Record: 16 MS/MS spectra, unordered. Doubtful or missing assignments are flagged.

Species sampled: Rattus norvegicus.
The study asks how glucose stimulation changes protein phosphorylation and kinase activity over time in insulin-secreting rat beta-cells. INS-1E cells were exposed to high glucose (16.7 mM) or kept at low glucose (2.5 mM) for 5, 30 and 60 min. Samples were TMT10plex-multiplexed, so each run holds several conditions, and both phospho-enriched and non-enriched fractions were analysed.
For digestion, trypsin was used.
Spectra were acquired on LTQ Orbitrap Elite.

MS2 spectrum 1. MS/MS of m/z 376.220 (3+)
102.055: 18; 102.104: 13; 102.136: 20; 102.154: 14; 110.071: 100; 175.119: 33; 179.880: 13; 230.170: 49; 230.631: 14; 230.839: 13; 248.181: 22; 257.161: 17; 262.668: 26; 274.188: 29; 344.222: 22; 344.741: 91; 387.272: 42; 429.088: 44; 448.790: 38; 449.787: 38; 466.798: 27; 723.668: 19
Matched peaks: -
Proposed sequence: unassigned

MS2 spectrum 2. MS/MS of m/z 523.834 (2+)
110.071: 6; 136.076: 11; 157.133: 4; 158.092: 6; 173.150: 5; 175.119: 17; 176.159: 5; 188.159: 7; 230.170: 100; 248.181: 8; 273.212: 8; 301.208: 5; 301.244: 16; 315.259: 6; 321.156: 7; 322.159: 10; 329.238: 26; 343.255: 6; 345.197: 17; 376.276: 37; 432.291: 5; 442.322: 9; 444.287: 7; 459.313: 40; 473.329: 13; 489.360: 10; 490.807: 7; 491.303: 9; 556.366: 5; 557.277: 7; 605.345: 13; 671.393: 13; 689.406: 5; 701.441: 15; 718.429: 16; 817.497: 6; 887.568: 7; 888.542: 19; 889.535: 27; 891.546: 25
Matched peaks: -
Proposed sequence: no confident match

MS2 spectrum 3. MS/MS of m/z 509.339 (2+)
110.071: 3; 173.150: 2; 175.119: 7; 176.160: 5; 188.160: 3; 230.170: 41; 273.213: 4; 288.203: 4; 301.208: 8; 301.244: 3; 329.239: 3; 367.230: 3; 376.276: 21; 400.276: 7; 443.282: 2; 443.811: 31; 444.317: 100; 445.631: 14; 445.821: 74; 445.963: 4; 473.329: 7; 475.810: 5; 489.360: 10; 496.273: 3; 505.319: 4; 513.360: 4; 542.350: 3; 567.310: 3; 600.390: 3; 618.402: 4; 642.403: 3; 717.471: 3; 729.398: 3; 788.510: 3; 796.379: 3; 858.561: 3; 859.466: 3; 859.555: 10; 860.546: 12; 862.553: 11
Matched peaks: -
Proposed sequence: unidentified

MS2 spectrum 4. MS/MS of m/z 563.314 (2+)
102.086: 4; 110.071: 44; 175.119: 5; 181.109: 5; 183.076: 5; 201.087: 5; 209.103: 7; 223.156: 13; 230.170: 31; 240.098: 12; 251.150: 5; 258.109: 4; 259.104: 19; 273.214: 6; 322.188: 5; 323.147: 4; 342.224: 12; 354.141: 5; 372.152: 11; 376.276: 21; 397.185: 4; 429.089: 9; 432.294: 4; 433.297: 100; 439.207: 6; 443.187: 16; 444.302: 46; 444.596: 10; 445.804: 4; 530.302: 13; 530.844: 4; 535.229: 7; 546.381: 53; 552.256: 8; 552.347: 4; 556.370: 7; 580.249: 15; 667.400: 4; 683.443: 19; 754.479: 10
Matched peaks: -
Proposed sequence: none found

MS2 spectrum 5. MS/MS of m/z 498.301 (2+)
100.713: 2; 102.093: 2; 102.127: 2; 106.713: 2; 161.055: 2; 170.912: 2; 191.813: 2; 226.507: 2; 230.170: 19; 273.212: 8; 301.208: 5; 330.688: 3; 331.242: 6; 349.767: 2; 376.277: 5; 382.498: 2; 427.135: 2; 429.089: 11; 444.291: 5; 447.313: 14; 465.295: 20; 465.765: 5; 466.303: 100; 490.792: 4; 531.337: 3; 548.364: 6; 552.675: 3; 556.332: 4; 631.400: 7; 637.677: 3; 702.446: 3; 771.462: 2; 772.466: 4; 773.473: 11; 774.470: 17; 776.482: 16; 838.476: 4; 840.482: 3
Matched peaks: -
Proposed sequence: no peptide assigned

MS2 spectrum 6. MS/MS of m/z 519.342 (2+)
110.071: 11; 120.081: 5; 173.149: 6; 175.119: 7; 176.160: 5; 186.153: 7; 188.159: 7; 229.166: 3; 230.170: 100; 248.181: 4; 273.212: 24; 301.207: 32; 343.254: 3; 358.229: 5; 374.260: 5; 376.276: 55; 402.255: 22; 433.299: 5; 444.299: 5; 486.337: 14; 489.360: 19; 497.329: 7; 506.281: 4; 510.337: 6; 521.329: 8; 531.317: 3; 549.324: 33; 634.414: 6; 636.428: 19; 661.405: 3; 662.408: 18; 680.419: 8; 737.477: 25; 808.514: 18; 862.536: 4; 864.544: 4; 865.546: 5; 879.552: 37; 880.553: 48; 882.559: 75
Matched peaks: -
Proposed sequence: none found

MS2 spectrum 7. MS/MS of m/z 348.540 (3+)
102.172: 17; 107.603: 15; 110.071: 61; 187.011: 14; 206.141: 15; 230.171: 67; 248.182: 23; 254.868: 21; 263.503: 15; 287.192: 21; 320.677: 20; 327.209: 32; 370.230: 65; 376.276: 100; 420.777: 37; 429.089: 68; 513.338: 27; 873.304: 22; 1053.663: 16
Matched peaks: -
Proposed sequence: no peptide assigned

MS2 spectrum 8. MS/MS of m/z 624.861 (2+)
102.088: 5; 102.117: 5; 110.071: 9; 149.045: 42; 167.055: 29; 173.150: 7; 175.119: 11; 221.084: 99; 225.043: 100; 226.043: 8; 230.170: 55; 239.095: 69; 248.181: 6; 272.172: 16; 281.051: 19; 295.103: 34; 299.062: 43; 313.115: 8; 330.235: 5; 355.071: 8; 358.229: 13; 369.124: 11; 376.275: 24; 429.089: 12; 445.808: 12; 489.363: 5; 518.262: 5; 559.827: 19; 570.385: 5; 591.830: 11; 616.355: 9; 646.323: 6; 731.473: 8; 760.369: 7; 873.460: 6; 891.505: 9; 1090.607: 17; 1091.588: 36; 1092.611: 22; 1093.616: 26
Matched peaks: -
Proposed sequence: not identified

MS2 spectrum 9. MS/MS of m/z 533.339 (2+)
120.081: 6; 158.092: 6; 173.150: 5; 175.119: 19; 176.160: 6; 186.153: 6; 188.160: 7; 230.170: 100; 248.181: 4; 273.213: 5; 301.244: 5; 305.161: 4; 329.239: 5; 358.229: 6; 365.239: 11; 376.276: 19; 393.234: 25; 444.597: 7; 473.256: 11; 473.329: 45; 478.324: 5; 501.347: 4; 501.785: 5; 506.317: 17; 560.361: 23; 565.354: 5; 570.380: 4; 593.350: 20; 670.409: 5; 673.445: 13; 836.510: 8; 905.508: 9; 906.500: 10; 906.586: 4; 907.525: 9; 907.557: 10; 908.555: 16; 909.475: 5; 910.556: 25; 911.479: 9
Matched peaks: -
Proposed sequence: no reliable match

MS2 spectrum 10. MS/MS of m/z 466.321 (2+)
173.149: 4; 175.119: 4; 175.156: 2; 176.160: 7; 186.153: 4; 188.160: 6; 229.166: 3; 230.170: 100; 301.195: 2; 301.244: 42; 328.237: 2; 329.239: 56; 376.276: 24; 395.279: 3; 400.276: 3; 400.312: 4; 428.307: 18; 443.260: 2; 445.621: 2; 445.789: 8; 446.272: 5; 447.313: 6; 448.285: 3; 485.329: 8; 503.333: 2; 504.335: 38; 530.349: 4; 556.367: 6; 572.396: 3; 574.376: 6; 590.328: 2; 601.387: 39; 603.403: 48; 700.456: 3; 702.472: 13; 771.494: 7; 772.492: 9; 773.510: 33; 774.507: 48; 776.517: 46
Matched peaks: -
Proposed sequence: unassigned

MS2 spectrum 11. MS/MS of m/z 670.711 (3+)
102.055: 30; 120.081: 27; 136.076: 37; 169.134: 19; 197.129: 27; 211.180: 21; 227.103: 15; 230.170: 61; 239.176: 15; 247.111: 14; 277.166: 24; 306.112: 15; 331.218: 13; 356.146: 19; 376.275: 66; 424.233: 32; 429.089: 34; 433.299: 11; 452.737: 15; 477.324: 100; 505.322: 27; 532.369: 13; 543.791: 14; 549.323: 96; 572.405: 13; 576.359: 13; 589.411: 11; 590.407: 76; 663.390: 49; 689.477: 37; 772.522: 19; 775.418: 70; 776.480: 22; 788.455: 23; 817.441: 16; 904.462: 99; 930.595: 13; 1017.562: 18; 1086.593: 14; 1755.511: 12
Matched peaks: -
Proposed sequence: no peptide assigned

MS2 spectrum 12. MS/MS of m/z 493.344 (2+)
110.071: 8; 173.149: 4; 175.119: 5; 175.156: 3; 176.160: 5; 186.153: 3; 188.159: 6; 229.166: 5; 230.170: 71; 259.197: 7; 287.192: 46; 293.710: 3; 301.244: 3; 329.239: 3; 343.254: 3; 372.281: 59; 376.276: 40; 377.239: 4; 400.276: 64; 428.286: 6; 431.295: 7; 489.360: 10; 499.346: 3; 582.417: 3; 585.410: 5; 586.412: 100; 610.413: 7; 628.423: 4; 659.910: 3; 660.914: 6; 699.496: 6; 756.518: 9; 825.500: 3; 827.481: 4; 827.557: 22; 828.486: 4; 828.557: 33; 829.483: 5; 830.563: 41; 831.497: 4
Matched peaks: -
Proposed sequence: unassigned

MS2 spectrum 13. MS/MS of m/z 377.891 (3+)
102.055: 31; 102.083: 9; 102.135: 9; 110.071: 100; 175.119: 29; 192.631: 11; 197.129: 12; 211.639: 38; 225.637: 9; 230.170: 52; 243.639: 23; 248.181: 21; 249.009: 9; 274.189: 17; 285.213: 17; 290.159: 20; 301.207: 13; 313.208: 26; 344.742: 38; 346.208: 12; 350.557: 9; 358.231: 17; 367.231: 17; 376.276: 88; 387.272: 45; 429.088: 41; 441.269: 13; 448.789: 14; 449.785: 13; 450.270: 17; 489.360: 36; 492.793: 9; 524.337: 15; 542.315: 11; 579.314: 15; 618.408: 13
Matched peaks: -
Proposed sequence: none found

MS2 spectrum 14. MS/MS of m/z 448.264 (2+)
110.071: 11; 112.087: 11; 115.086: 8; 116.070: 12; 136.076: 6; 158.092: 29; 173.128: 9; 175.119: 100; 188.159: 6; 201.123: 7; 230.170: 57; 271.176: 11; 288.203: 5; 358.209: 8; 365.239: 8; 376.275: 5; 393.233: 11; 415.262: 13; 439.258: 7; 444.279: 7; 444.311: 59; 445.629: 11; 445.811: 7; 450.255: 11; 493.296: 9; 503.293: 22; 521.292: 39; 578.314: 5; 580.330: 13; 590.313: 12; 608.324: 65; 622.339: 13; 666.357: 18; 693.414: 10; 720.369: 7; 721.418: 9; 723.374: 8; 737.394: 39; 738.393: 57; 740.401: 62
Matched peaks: -
Proposed sequence: unknown

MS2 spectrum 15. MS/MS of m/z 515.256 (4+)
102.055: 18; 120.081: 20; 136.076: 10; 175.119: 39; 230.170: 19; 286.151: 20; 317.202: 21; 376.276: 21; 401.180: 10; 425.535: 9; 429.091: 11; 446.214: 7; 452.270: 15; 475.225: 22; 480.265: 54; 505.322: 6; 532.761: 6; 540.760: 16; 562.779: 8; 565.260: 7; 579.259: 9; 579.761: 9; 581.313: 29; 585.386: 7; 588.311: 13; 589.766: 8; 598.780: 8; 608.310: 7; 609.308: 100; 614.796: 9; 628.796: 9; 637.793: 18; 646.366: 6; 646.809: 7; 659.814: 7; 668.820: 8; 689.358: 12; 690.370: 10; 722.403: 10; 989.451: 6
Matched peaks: -
Proposed sequence: unidentified

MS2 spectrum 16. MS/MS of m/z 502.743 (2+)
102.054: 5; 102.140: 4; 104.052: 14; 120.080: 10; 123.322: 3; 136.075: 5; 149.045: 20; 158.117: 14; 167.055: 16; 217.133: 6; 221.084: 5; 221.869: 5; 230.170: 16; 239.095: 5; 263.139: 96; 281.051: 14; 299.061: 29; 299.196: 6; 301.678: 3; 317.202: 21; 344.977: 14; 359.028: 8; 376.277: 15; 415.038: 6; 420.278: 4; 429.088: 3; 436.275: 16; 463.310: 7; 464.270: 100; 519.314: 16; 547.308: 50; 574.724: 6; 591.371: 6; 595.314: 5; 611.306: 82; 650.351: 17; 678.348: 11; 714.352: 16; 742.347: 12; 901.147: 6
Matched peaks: -
Proposed sequence: no confident match